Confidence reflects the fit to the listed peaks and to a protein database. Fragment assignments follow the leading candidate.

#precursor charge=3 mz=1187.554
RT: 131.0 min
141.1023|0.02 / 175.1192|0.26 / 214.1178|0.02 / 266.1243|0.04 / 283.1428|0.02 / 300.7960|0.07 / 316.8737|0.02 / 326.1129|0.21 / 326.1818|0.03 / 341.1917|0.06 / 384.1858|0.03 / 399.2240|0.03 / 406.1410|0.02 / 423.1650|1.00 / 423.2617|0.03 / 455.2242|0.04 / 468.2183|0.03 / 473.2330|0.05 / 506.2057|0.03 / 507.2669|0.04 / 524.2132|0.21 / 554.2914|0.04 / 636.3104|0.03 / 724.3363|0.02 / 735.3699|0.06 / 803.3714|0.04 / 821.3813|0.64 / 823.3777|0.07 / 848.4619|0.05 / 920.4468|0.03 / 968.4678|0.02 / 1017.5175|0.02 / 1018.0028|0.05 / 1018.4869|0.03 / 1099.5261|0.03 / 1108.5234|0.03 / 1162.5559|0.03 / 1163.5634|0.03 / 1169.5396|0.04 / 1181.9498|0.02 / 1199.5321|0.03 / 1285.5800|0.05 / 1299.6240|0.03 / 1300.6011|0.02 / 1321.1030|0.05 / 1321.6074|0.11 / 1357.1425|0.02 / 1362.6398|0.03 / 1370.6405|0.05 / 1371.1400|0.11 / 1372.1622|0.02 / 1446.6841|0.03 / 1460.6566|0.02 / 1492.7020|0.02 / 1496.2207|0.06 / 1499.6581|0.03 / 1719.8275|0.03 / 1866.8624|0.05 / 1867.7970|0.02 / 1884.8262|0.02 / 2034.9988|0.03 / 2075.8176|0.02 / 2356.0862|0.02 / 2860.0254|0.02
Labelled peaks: 175.1192: y1; 266.1243: b2; 326.1129: y2; 399.2240: PSIT internal; 406.1410: y3-NH3; 423.1650: y3; 506.2057: y4-H2O; 507.2669: b4; 524.2132: y4; 724.3363: y6; 735.3699: b6; 803.3714: y7-H2O; 821.3813: y7; 848.4619: b7; 920.4468: y8; 1017.5175: b18^2; 1163.5634: b20^2; 1285.5800: b22^2; 1299.6240: b11; 1321.1030: b23^2; 1321.6074: y23^2; 1370.6405: b24^2; 1371.1400: b24^2 M+1; 1446.6841: b12; 1719.8275: b15
Proposed sequence: HQQLLDLAQDHFSSVSQVYEEDAVPSITPC[Trioxidation]R - 90%
Formula: C152H234N42O55S | Cleavages seen: 18 of 30 | Protein: Cytochrome b-c1 complex subunit 1, mitochondrial (Uqcrc1, Q68FY0) | Species: Rattus norvegicus | Measured neutral mass: 3559.640 Da | Stretches of unproven order: H1-Q2, Q3-L4, L5-D6, Q9-H11, S13-V15, S16-V18, Y19-E20, E21-D22, S26-I27

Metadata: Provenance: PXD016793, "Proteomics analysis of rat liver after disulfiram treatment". Origin (species): Rattus norvegicus. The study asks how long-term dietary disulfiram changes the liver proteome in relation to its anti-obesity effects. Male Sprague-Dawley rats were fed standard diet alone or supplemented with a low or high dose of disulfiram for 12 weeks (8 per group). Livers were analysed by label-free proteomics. The sample: strain: Sprague-Dawley; material: liver; treatment: none (standard diet alone); dose: 0 mg/kg body weight; medium: standard diet; time: 12 weeks. The proteins were cleaved with trypsin. The instrument in this experiment was Q Exactive; ions were fragmented by HCD.